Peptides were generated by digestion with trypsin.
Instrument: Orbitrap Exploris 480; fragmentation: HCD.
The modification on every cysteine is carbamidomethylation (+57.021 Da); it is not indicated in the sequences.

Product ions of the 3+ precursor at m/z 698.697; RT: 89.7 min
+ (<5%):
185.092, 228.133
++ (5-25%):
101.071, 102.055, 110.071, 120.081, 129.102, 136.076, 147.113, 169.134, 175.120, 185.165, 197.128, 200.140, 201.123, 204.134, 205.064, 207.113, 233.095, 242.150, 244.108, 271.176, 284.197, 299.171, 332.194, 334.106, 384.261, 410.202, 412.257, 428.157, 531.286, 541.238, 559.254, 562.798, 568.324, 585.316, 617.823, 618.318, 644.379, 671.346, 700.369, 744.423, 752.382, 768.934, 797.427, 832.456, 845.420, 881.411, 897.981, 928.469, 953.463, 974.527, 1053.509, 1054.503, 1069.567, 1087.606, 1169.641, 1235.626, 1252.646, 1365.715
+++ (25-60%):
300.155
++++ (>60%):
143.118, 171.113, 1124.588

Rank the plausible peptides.
- AVEMGAGLLQPVMTQHVQGK - 99%

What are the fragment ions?
101.071 = immonium Q; 102.055 = immonium E; 110.071 = immonium H; 129.102 = y1-H2O; 143.118 = a2; 147.113 = y1; 169.134 = internal PV-CO; 171.113 = b2; 197.128 = internal PV; 200.140 = internal VQ-CO; 204.134 = y2; 228.133 = internal VQ; 233.095 = internal MT; 242.150 = internal LQ; 284.197 = internal GLL; 299.171 = internal GAGL; 300.155 = b3; 332.194 = y3; 412.257 = internal GLLQ; 541.238 = b6-H2O; 559.254 = b6; 562.798 = y10²⁺; 568.324 = y5; 617.823 = y11-H2O²⁺; 618.318 = y11-NH3²⁺; 797.427 = y7; 832.456 = y16²⁺; 897.981 = y17²⁺; 928.469 = y8; 1124.588 = y10; 1235.626 = y11-NH3; 1252.646 = y11

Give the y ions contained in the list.
y1, y2, y3, y5, y7, y8, y10, y11, y16 and y17.

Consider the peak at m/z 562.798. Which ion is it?
m/z 562.798, ion y10²⁺, the last 10 residues (PVMTQHVQGK), charge 2+.

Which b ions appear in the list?
b2, b3 and b6.

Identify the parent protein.
Ribosomal RNA small subunit methyltransferase E (RL0856, Q1ML02, Rhizobium johnstonii), residues 102 to 121; the same sequence is also encoded elsewhere (other genes: 16).